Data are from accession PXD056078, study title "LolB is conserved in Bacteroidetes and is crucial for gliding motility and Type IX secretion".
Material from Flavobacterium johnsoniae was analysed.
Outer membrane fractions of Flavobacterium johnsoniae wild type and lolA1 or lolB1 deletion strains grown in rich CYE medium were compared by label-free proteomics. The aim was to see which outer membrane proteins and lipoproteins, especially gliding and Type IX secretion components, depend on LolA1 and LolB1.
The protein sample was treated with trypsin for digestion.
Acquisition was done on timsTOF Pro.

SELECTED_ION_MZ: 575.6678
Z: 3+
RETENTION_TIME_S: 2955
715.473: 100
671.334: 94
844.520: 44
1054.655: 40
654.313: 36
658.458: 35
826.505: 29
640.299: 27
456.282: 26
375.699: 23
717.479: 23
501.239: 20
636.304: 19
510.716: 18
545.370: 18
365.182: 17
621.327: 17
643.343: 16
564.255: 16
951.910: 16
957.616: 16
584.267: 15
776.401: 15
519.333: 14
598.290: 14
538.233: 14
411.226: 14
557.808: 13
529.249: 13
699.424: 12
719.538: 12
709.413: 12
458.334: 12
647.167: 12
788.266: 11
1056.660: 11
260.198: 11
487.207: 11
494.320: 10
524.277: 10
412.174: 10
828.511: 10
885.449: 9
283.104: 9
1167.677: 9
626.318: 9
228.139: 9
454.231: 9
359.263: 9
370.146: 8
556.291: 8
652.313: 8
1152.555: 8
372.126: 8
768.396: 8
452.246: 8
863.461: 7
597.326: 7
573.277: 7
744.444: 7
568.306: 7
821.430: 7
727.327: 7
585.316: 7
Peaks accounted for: {"260.198": "y2", "359.263": "y3", "454.231": "int. NEPL", "458.334": "y4", "524.277": "b6-18", "545.370": "y5", "597.326": "int. PLEGIS", "643.343": "a7", "654.313": "b7-17", "658.458": "y6", "671.334": "b7", "715.473": "y7", "768.396": "b8", "826.505": "y8-18", "844.520": "y8", "863.461": "b9-18", "957.616": "y9", "1054.655": "y10"}
Best match: VALSGNEPLEGISVVLK 99%
PTMs: none
Mass error: +5.5 ppm
Bonds covered: 9 of 16
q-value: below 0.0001
From protein: Iron complex outermembrane recepter protein (SAMN05444388_104265, A0A1M5MQV2)
Residues: 33-49
Protein's organism: Flavobacterium johnsoniae
Precursor neutral mass: 1723.982 Da